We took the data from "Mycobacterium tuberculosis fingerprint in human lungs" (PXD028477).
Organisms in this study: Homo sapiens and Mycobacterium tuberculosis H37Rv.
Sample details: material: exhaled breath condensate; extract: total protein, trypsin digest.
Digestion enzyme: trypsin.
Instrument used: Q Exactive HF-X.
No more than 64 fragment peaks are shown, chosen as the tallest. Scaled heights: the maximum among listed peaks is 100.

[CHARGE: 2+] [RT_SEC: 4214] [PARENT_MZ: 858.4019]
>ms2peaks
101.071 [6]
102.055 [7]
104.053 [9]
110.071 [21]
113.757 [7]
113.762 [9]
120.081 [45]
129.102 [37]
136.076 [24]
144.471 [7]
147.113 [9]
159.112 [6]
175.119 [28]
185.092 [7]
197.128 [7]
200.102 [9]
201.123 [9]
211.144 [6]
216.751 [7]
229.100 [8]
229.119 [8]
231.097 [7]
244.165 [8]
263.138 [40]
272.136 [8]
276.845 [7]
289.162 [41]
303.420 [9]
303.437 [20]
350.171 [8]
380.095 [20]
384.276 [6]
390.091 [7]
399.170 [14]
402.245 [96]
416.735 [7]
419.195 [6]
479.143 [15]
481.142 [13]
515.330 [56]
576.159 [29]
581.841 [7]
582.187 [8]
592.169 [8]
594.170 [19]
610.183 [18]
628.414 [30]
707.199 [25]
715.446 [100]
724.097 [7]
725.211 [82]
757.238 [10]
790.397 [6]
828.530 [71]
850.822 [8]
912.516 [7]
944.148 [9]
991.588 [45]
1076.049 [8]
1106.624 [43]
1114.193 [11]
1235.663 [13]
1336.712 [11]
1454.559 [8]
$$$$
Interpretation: MPC[Trioxidation]TEDYLSLILNR 90%
Modified residues: trioxidation on C3
Elemental formula: C72H118N18O26S2
Theoretical neutral mass: 1714.7906 Da
Matched intensity: 66%
Peak identities:
715.446 y6
402.245 y3
725.211 b6
828.530 y7
515.330 y4
991.588 y8
1106.624 y9
289.162 y2
628.414 y5
175.119 y1
707.199 b6-H2O
136.076 immonium Y
380.095 b3
594.170 internal PC[Trioxidation]TED
610.183 b5
479.143 internal PC[Trioxidation]TE
481.142 b4
1235.663 y10
1336.712 y11
757.238 internal PC[Trioxidation]TEDY
104.053 immonium M
201.123 internal LS
592.169 b5-H2O
229.100 b2
582.187 a5
272.136 y2-NH3
102.055 immonium E
231.097 internal TE